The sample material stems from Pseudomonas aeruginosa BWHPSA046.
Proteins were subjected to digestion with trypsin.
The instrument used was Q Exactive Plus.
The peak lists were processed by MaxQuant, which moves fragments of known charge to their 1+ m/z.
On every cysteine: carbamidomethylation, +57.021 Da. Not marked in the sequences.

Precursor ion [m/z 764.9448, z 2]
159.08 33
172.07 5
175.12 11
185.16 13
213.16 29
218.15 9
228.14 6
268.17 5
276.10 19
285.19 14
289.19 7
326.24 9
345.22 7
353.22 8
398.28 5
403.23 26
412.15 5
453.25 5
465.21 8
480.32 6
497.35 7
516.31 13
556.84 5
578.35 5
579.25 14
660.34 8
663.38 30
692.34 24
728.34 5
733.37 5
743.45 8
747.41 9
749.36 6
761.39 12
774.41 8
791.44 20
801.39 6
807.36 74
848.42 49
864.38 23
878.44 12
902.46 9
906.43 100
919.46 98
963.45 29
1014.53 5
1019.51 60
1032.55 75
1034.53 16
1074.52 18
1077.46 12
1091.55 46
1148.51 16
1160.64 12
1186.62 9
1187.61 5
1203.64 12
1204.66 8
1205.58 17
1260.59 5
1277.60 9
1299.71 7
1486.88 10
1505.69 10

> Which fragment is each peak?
[(175.12, "y1+"), (345.22, "y3+"), (660.34, "y5+"), (761.39, "y6+"), (848.42, "y7+"), (919.46, "y8+"), (1032.55, "y9+"), (1203.64, "y10+"), (213.16, "b2+"), (326.24, "b3+"), (497.35, "b4+"), (1014.53, "y9-H2O+"), (1186.62, "y10-NH3+"), (1299.71, "y11-NH3+"), (480.32, "b4-NH3+"), (185.16, "a2+"), (398.28, "internal-LIK(carb)")]

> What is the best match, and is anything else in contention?
VLIK(carb)IASTWEGIR
Match confidence: fairly confident, 90%

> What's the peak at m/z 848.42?
Peak m/z 848.42 -> y7+: the last 7 residues (STWEGIR), charge 1+.

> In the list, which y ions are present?
y1, y3, y5, y6, y7, y8, y9 and y10.

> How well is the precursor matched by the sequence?
With a calculated m/z of 764.9459, the error comes to -1.5 ppm.